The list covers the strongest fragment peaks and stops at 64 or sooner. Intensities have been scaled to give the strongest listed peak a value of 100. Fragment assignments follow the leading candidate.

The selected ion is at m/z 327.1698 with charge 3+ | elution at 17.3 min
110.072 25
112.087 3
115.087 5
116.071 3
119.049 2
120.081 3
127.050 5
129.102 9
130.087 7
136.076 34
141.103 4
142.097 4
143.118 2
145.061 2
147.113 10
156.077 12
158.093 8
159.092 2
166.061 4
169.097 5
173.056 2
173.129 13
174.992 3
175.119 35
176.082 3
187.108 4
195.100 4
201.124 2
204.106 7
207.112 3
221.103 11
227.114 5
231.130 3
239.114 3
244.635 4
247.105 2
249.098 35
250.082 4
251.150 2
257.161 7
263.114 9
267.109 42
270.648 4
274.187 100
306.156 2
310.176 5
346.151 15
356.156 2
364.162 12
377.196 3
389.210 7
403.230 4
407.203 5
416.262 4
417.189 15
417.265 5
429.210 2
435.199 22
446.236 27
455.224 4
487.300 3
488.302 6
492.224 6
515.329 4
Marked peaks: 175.119 y1 | 274.187 y2 | 446.236 y4 | 267.109 b2 | 364.162 b3 | 435.199 b4 | 158.093 y1-NH3 | 257.161 y2-NH3 | 429.210 y4-NH3 | 249.098 b2-H2O | 346.151 b3-H2O | 417.189 b4-H2O | 239.114 a2 | 407.203 a4 | 141.103 int(PA-CO) | 145.061 int(GD-CO) | 169.097 int(PA) | 173.056 int(GD) | 306.156 int(HPA) | 110.072 imm(H) | 112.087 imm(R-NH3)
Sequences that fit: {"EHPAVGDVR": "99%"}
Mods: none | Chemical formula: C41H66N14O14 | Bonds covered: 6 of 8 | Order taken from the database: E1-H2, G6-D7

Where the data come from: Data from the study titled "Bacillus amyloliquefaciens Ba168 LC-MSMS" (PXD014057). Sample organism: Bacillus amyloliquefaciens. The sample: strain: Ba168 (CGMCC 6462); material: culture supernatant proteins; medium: inorganic nitrogen medium (glucose, ammonium sulfate); time: 72 h; extract: ammonium sulfate precipitate, tryptic digest. Protease used: trypsin. Acquisition instrument: Q Exactive.